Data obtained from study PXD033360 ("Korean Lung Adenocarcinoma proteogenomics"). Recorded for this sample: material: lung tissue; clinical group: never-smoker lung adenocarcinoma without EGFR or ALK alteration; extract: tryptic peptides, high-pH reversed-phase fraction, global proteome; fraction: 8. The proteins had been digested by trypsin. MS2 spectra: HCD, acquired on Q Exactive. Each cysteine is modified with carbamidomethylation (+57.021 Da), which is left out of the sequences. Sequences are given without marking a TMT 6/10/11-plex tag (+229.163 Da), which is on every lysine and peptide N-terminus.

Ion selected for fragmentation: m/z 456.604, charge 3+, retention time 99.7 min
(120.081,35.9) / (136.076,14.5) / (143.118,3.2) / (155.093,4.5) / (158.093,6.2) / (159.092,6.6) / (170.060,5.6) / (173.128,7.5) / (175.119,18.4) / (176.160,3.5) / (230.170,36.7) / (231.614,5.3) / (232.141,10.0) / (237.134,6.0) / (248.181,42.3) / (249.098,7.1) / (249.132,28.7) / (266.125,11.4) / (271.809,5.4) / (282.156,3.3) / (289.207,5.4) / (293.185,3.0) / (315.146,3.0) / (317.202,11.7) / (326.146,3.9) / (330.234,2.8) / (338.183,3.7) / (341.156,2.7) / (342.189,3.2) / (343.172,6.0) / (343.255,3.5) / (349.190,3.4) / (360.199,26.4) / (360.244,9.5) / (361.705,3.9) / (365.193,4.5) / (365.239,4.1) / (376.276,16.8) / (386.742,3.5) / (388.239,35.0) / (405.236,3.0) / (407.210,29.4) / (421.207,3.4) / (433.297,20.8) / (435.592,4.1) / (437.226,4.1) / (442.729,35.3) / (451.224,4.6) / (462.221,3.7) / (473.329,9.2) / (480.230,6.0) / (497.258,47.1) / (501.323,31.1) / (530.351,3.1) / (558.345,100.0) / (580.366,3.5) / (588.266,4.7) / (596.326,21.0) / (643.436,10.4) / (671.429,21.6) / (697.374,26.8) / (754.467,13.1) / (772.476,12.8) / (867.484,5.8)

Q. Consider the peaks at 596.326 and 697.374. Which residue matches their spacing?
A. gap=101.048; residue=threonine (T); residue mass=101.048

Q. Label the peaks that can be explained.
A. 175.12 -> y1, 232.14 -> y2, 360.20 -> y3, 497.26 -> y4, 249.13 -> y4++, 596.33 -> y5, 697.37 -> y6, 349.19 -> y6++, 867.48 -> y8, 317.20 -> b1, 388.24 -> b2, 501.32 -> b3, 558.35 -> b4, 671.43 -> b5, 772.48 -> b6, 158.09 -> y1-NH3, 342.19 -> y3-H2O, 343.17 -> y3-NH3, 480.23 -> y4-NH3, 754.47 -> b6-H2O, 289.21 -> a1, 360.24 -> a2, 473.33 -> a3, 530.35 -> a4, 643.44 -> a5, 237.13 -> internal VH, 266.13 -> internal HQ, 338.18 -> internal TVH, 365.19 -> internal VHQ, 230.17 -> intact tag

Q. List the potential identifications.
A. {"SALGITVHQGR": "99%"}

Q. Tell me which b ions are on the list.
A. b1, b2, b3, b4, b5 and b6.